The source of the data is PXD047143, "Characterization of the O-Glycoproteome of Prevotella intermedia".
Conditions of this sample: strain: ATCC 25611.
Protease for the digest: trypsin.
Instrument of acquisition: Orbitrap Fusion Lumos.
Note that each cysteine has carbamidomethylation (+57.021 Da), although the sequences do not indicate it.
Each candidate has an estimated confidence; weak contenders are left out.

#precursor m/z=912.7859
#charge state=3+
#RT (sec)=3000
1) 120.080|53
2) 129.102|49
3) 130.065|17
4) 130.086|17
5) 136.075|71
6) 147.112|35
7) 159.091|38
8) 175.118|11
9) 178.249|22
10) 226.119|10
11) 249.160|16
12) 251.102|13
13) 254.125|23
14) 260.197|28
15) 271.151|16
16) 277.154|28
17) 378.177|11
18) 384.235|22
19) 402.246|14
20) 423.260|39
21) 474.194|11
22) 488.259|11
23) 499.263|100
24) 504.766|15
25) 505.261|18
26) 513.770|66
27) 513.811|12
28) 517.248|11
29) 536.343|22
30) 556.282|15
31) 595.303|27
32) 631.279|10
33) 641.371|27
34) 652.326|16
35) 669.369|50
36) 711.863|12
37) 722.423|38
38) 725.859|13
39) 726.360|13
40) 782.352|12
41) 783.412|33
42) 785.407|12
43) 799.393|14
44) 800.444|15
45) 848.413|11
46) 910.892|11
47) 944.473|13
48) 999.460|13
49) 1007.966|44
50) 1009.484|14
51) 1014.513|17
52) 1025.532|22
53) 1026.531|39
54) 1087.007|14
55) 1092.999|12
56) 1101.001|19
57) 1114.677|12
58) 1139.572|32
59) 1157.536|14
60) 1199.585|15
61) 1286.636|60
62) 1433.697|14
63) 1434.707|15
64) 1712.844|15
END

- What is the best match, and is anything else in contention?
  NRLN(+0.98)GINKDYNFFNSTDWLYLK
Estimated confidence: 0.99

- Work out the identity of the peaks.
  imm(F) 120.080 | y(1)-H2O 129.102 | y(1)-NH3 130.086 | imm(Y) 136.075 | y(1) 147.112 | imm(W) 159.091 | int. LY-CO 249.160 | b(2)-NH3 254.125 | y(2) 260.197 | b(2) 271.151 | int. LY 277.154 | b(3) 384.235 | y(3) 423.260 | b(4) 499.263 | b(9)-H2O++ 504.766 | b(9)-NH3++ 505.261 | b(9)++ 513.770 | y(4) 536.343 | b(5) 556.282 | b(10)++ 595.303 | a(6) 641.371 | b(11)++ 652.326 | b(6) 669.369 | y(5) 722.423 | b(12)++ 725.859 | b(12)++ isotope 726.360 | b(7) 783.412 | b(13)++ 799.393 | b(17)-NH3++ 999.460 | b(17)++ 1007.966 | y(8) 1025.532 | b(9) 1026.531 | b(18)++ 1101.001 | y(9) 1139.572 | b(19)++ 1157.536 | y(10) 1286.636 | y(11) 1433.697 | y(11) isotope 1434.707

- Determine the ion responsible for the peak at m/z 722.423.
  The identity of the m/z 722.423 peak is y(5): the last 5 residues (WLYLK), charge 1+.

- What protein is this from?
  Porin (CTM58_05510, A0A2M8TUI8), residues 74 to 95 (shared; other genes: 12).

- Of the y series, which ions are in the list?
  y1, y2, y3, y4, y5, y8, y9, y10 and y11.

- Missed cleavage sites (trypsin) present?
  The number of missed sites is 2: after R2 and K8.